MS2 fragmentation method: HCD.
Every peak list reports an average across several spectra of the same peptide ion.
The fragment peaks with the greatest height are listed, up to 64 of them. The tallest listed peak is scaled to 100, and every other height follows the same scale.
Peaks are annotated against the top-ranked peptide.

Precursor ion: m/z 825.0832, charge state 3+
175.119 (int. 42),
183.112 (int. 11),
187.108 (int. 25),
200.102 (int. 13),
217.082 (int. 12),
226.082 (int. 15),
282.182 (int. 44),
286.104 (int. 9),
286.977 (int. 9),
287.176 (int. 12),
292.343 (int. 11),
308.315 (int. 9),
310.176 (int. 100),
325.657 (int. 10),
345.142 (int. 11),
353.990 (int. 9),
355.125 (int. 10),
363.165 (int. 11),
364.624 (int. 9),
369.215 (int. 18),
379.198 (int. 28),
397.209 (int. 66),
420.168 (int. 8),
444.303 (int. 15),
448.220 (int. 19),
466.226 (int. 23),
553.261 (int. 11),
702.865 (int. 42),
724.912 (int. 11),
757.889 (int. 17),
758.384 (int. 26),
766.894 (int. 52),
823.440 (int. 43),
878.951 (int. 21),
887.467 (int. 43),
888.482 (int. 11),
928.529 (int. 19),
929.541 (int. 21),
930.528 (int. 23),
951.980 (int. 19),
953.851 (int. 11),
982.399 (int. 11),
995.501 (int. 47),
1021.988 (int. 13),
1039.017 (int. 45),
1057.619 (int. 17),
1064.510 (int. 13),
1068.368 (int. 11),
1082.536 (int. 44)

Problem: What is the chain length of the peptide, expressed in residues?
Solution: It contains 21 residues.

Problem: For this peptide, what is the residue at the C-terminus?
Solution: Arginine, written R.

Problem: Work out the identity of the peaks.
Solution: {"y1": 175.119, "y3": 444.303, "y4++": 287.176, "y11++": 702.865, "y12++": 766.894, "y13++": 823.440, "y14++": 887.467, "y15++": 951.980, "y16++": 995.501, "y17++": 1039.017, "y18++": 1082.536, "b3": 310.176, "b4": 397.209, "y12-H2O++": 757.889, "y12-NH3++": 758.384, "y14-NH3++": 878.951, "b4-H2O": 379.198, "b5-H2O": 466.226, "b6-H2O": 553.261, "a2": 183.112, "a3": 282.182, "a4": 369.215, "VS internal": 187.108, "SE internal": 217.082, "SEQ internal": 345.142}

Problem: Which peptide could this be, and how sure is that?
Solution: Q(-17.03)VVSSSEQLQSC(+57.02)QTEIIELRR, 0.99

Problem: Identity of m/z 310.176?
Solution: The ion b3 gives the peak at m/z 310.176; it corresponds to the first 3 residues (QVV), charge 1+.

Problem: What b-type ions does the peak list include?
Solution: b3 and b4.

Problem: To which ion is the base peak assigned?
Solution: At m/z 310.176 the ion is b3, which denotes the first 3 residues (QVV), charge 1+.